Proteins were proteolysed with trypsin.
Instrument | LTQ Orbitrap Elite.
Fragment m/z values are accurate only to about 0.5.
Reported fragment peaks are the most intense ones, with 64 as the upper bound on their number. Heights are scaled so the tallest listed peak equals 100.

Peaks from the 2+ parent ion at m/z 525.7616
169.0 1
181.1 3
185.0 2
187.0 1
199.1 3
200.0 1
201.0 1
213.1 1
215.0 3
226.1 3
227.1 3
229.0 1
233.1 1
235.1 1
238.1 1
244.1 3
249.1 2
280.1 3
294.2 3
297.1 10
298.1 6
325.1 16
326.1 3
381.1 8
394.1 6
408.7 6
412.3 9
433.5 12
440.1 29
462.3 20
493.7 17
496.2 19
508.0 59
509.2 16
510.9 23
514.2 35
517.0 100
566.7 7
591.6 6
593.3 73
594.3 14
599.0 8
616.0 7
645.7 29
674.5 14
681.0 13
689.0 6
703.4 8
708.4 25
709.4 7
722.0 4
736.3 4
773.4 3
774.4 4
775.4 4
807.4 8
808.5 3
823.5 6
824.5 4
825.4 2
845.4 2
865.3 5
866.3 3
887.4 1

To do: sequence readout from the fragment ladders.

The precursor is at m/z 525.7616, its charge is 2+, and its neutral mass is 1049.509 Da.

y series read C-terminus first; origin at water plus a proton (19.018):
y(n) 181.1: +162.1 = a gap of unknown composition
y(n) 294.2: +113.1 = L/I
y(n) 381.1: +86.9 = S
y(n) 496.2: +115.1 = D
y(n) 593.3: +97.1 = P
y(n) 708.4: +115.1 = D
y(n) 807.4: +99.0 = V
From the final y ion to the whole peptide (MH+): 243.1 = a gap (could be D + K/Q, or E + N, or G + W, or R + S, in either order)

Sequence with mass gaps: <gap 243.1>VDPDSL<gap 162.1>. Each L may be isoleucine.

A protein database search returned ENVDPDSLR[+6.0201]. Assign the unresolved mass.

The gap of 243.1 is EN, calculated 243.086.
The gap of 162.1 is R[+6.0201], calculated 162.121.
Whole peptide: calculated 1049.508 Da, measured 1049.509.

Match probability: 99%
What each peak is:
181.1 y1
294.2 y2
381.1 y3
496.2 y4
593.3 y5
297.1 y5^2+
708.4 y6
807.4 y7
244.1 b2
226.1 b2-H2O
227.1 b2-NH3
325.1 b3-H2O
440.1 b4-H2O
517.0 parent-H2O^2+
594.3 y5 13C
709.4 y6 13C
808.5 y7 13C